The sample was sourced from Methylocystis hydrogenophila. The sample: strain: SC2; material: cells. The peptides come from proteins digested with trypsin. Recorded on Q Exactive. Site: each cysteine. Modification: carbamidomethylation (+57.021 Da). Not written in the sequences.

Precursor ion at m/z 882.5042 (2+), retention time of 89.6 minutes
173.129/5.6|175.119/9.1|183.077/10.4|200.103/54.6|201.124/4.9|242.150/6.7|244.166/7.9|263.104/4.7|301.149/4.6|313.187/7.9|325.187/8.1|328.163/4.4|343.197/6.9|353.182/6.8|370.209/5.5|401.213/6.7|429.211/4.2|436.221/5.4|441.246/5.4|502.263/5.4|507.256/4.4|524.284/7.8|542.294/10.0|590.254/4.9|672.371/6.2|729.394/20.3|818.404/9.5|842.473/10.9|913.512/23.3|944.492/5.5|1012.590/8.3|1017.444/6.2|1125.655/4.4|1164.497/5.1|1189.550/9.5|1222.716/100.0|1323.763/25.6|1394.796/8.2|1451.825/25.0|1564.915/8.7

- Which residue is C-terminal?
  R = arginine.

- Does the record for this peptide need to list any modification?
  No, none to report.

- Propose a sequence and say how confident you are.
  AQIGATPLVAIGGLTPER
How sure: 99%
Could also be: none in contention

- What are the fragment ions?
  175.119 is y1+ | 183.077 is b2-NH3+ | 200.103 is b2+ | 242.150 is int. QI | 313.187 is b3+ | 343.197 is int. IGAT | 353.182 is b4-NH3+ | 370.209 is b4+ | 401.213 is y3+ | 441.246 is b5+ | 502.263 is y4+ | 524.284 is b6-H2O+ | 542.294 is b6+ | 672.371 is y6+ | 729.394 is y7+ | 842.473 is y8+ | 913.512 is y9+ | 1012.590 is y10+ | 1125.655 is y11+ | 1222.716 is y12+ | 1323.763 is y13+ | 1394.796 is y14+ | 1451.825 is y15+ | 1564.915 is y16+